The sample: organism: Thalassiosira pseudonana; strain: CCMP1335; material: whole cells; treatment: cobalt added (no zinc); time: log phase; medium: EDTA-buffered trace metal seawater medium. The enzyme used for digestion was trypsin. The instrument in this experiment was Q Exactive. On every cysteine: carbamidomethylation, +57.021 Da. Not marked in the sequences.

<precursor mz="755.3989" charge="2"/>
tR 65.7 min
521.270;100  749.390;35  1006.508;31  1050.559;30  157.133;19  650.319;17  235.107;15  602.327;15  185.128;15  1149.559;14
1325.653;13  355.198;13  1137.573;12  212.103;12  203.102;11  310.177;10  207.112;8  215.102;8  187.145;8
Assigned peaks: {"157.133": "a2", "185.128": "b2", "355.198": "b4-H2O", "602.327": "y6", "749.390": "y7", "1050.559": "y10", "1137.573": "y11", "1325.653": "y13"}
Proposed peptides:
1. LASTSSTLFGNNVAK: highly likely, 90%
Modified residues: none
Calculated mass: 1508.7835 Da
Intensity explained: 40%
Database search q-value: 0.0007
From protein: NAD(P) transhydrogenase, mitochondrial (THAPSDRAFT_33859, B8C1J0)
Observed mass: 1508.783 Da